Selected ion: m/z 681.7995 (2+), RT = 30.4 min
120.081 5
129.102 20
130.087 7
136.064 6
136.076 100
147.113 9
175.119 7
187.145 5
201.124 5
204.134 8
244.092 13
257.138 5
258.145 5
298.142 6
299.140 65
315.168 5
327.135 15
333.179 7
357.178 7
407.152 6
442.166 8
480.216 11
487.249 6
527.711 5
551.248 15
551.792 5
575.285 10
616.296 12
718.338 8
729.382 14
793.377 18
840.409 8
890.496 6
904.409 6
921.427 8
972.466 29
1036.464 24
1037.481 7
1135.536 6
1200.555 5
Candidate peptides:
- YYDQLEAM[+15.9949]EGK, probability 99%
Chemical formula: C59H87N13O22S; Monoisotopic mass: 1361.5809 Da; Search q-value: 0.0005; Observed mass: 1361.584 Da
What each peak is:
m/z 136.076: imm(Y)
m/z 299.140: a2+
m/z 972.466: y9-CH4SO+
m/z 1036.464: y9+
m/z 129.102: y1-H2O+
m/z 793.377: y7+
m/z 327.135: b2+
m/z 551.248: y5+
m/z 729.382: y7-CH4SO+
m/z 244.092: int DQ
m/z 616.296: y6-CH4SO+
m/z 480.216: y4+
m/z 147.113: y1+
m/z 921.427: y8+
m/z 442.166: b3+
m/z 204.134: y2+
m/z 130.087: y1-NH3+
m/z 357.178: int DQL
m/z 333.179: y3+
m/z 904.409: y8-NH3+
m/z 487.249: y5-CH4SO+
m/z 315.168: y3-H2O+

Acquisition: Sample details: organism: Pseudodiploria clivosa; material: coral nubbin (tissue with skeleton). The sample was digested using trypsin. Which instrument? Orbitrap Fusion Lumos.